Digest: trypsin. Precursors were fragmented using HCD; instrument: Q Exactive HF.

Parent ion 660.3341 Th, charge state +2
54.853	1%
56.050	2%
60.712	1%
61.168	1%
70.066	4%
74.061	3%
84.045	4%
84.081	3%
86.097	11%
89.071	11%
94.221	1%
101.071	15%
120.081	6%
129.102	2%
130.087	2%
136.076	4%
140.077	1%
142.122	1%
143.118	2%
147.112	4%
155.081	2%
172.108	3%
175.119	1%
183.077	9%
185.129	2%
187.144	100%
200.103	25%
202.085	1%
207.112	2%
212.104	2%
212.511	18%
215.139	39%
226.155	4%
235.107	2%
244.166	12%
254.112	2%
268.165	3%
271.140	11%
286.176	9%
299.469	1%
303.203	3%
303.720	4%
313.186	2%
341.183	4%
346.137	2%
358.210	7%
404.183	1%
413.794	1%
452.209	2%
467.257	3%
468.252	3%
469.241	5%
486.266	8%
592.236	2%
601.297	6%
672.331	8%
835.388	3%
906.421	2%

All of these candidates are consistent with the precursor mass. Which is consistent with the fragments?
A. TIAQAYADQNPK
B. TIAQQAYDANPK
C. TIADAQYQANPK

A fits best. The number of matched b and y ions is 10 for A, 6 for B and 5 for C.

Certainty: secure, 99%
Annotated peaks:
70.066: Imm-P
74.061: a1
84.045: Imm-Q-NH3
84.081: Imm-K-NH3
86.097: Imm-L/I
101.071: Imm-Q
129.102: y1-H2O
130.087: y1-NH3
136.076: Imm-Y
147.112: y1
172.108: AQ-CO internal
185.129: IA internal
187.144: a2
200.103: AQ internal
207.112: AY-CO internal
212.104: NP internal
215.139: b2
226.155: y2-H2O
235.107: AY internal
244.166: y2
268.165: b3-H2O
271.140: AQA internal
286.176: b3
313.186: IAQ internal
341.183: y3-NH3
358.210: y3
467.257: b5-H2O
468.252: b5-NH3
469.241: y4-NH3
486.266: y4
601.297: y5
672.331: y6
835.388: y7
906.421: y8